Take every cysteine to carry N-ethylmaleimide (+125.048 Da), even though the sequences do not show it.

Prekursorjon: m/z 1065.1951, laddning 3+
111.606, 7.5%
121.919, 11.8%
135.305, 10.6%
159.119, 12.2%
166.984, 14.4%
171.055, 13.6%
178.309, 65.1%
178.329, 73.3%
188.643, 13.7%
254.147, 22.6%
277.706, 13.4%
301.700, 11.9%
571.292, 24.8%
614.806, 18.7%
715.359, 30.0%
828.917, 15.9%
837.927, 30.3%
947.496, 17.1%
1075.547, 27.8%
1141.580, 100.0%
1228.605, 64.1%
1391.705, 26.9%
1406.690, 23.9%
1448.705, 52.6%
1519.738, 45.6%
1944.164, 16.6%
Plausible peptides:
1. GAPGVAADVSHIPTNSTVAGYSPDNNGIAEALK, 0.60
2. none of these, 0.40
Measured neutral mass: 3192.563 Da
Assigned peaks: 1141.580 is y_11; 1228.605 is y_12; 1448.705 is y_14; 1519.738 is y_15; 837.927 is b_18^2; 1075.547 is b_12; 1391.705 is y_13; 571.292 is y_11^2; 1406.690 is y_28^2; 254.147 is internal-PGV; 614.806 is y_12^2; 828.917 is b_18-H2O^2

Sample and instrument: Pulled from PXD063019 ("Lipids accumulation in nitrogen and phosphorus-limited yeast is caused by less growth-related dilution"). Organisms in this study: Yarrowia lipolytica and Rhodotorula toruloides. Experimental condition: strain: IFO0880; material: cells; method: label-free data-dependent acquisition, Orbitrap Fusion Lumos. Digestion was done with trypsin. Fragmentation was carried out by HCD.